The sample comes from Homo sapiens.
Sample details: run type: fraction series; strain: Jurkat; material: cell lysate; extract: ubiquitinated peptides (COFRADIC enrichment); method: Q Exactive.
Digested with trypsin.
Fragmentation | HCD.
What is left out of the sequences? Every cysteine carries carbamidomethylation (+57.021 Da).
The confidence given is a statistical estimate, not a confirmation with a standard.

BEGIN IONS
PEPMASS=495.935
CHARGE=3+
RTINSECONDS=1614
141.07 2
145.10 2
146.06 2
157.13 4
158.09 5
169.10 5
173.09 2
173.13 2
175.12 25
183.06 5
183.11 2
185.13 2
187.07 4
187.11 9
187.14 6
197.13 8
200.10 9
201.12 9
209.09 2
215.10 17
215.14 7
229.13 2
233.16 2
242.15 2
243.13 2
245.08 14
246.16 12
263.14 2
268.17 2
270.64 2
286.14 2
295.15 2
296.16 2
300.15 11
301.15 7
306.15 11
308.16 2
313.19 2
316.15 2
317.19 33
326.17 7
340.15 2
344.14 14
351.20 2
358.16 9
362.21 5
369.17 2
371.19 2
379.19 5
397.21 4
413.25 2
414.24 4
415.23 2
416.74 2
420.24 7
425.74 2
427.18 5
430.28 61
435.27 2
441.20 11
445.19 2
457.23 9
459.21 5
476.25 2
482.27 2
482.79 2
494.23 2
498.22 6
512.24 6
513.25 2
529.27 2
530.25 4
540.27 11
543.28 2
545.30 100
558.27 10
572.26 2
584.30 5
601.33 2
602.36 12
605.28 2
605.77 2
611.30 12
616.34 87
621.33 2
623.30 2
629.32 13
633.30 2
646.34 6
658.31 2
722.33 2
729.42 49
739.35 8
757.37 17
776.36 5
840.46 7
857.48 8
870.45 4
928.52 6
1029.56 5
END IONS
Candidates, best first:
1) VDQ[Deamidated]LTAQLADLAAR	near certain
PTMs: deamidation on Q3 | Elemental formula: C63H108N18O23 | Explained intensity: 77% | Bond coverage: 12 of 13 | Protein match: Vinculin (VCL, P18206) | Organism: Homo sapiens | Observed mass: 1484.783 Da | Order not shown by the fragments: V1-D2
Labelled peaks:
145.10 internal-TA-CO
157.13 internal-LA-CO
158.09 y1-NH3
173.09 internal-TA
175.12 y1
185.13 internal-LA
187.07 internal-AD
187.11 a2
187.14 internal-LT-CO
197.13 internal-LT-H2O
200.10 internal-AQ
215.10 b2
215.14 internal-LT
229.13 y2-NH3
242.15 internal-QL
243.13 internal-Q[Deamidated]L
245.08 internal-DQ[Deamidated]
246.16 y2
300.15 internal-LAD
301.15 internal-TAQ
313.19 internal-AQL
316.15 a3
317.19 y3
344.14 b3
358.16 internal-DQ[Deamidated]L
371.19 internal-ADLA
413.25 y4-NH3
414.24 internal-LTAQ
420.24 y8-H2O(2+)
430.28 y4
457.23 b4
459.21 internal-DQ[Deamidated]LT
540.27 b5-H2O
545.30 y5
558.27 b5
611.30 b6-H2O
616.34 y6
629.32 b6
729.42 y7
757.37 b7
840.46 y8-NH3
857.48 y8
870.45 b8
928.52 y9
1029.56 y10